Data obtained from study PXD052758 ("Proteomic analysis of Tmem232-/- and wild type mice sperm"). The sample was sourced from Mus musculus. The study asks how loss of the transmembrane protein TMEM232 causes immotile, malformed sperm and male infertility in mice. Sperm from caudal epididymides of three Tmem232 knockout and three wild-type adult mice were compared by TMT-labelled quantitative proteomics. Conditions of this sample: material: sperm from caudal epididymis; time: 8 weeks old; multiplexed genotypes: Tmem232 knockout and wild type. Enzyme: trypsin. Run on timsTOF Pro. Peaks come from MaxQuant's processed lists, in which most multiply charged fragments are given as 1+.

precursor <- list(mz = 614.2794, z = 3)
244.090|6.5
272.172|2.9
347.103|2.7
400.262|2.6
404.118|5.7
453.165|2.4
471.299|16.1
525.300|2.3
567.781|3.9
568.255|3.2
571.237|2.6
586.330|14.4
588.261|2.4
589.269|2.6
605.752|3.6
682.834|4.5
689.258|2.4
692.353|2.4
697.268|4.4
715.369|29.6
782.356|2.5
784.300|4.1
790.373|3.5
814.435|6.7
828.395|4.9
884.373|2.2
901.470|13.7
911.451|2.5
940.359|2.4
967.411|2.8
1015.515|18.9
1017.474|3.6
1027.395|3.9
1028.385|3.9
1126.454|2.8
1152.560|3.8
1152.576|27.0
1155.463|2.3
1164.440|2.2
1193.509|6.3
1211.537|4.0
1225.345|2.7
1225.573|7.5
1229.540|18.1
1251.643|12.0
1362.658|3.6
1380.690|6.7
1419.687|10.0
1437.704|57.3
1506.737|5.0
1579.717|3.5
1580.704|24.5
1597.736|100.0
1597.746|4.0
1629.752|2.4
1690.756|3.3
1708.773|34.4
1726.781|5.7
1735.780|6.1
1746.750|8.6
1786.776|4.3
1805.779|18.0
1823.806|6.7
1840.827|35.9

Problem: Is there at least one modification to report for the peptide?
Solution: Yes, record carbamidomethylation on C3.

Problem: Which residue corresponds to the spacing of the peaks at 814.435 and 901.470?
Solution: The spacing comes out at 87.035. That corresponds to serine (S), residue mass 87.032.

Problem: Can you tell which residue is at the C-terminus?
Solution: Residue: arginine (R).

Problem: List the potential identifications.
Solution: DQC(cam)GEVHNSVEDAKPR (very strong, 99%)

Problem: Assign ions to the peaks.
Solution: b_2+ at 244.090; y_2+ at 272.172; int. C(cam)GE at 347.103; y_3+ at 400.262; b_3+ at 404.118; y_4+ at 471.299; y_10-H2O++ at 567.781; y_5+ at 586.330; b_6+ at 689.258; y_6+ at 715.369; y_14-H2O++ at 790.373; y_7+ at 814.435; y_8+ at 901.470; b_8+ at 940.359; y_9+ at 1015.515; b_9+ at 1027.395; b_10+ at 1126.454; y_10+ at 1152.576; y_11+ at 1251.643; y_12-H2O+ at 1362.658; y_12+ at 1380.690; y_13-H2O+ at 1419.687; y_13+ at 1437.704; y_14-H2O+ at 1579.717; y_14-NH3+ at 1580.704; y_14+ at 1597.736; y_15-NH3+ at 1708.773; parent+ at 1840.827